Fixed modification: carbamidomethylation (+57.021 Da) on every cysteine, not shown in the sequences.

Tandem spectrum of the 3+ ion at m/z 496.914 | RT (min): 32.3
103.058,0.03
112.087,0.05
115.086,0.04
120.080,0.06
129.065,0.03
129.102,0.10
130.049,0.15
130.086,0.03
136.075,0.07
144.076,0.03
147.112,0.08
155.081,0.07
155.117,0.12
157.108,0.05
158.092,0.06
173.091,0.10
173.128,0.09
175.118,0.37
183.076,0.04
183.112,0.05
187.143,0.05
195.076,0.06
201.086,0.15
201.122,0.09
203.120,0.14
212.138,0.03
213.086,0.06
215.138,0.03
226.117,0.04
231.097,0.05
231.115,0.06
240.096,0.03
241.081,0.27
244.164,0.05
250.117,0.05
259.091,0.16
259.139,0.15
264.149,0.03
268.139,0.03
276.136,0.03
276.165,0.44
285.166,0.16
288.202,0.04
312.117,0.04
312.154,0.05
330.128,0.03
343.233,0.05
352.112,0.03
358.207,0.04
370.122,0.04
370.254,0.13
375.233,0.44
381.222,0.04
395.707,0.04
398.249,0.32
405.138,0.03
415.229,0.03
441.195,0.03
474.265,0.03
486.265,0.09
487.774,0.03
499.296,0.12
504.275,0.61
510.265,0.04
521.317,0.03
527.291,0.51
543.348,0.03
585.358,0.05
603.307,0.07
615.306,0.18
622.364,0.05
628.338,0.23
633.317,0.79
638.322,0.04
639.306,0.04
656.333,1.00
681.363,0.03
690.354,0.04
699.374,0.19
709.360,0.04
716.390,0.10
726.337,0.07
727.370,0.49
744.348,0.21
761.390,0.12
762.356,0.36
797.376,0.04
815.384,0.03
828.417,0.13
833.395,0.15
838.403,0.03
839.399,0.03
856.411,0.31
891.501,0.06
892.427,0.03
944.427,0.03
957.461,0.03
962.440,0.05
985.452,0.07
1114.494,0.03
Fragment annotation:
- 175.118: y1
- 276.165: y2
- 375.233: y3
- 504.275: y4
- 633.317: y5
- 762.356: y6
- 833.395: y7
- 962.440: y8
- 285.166: b2
- 398.249: b3
- 527.291: b4
- 264.149: b4 2+
- 656.333: b5
- 727.370: b6
- 856.411: b7
- 985.452: b8
- 1114.494: b9
- 157.108: y1-H2O
- 158.092: y1-NH3
- 259.139: y2-NH3
- 358.207: y3-NH3
- 486.265: y4-H2O
- 615.306: y5-H2O
- 744.348: y6-H2O
- 815.384: y7-H2O
- 944.427: y8-H2O
- 268.139: b2-NH3
- 381.222: b3-NH3
- 510.265: b4-NH3
- 638.322: b5-H2O
- 639.306: b5-NH3
- 709.360: b6-H2O
- 838.403: b7-H2O
- 370.254: a3
- 499.296: a4
- 628.338: a5
- 699.374: a6
- 828.417: a7
- 957.461: a8
- 173.091: internal EA-CO
- 173.128: internal VT-CO
- 183.076: internal EA-H2O
- 183.112: internal VT-H2O
- 201.086: internal EA
- 201.122: internal VT
- 231.097: internal EE-CO
- 241.081: internal EE-H2O
- 259.091: internal EE
- 312.117: internal EEA-H2O
- 330.128: internal EEA
- 112.087: imm. R-NH3
- 839.399: b7-H2O isotope
Top hit: RQLEEAEEEVTR, 99%
Theoretical neutral mass: 1487.7216 Da
Cleavages seen: 10 of 11
Source protein: Myosin-9 (MYH9, A0A671YDP7)
Residues: 1905-1916
Further peaks fit a co-eluting peptide: VMAFQGNPK, charge 2, m/z 496.25; its peaks: y1 147.112, b2 231.115, y2 244.164, y4 415.229, y6 690.354, y7 761.390, y8 892.427

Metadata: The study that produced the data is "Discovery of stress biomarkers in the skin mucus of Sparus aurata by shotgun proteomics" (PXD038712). Organism of origin: Sparus aurata. Experimental condition: material: skin mucus; treatment: hypoxia. Cleaved with trypsin. Spectra were acquired on Q Exactive.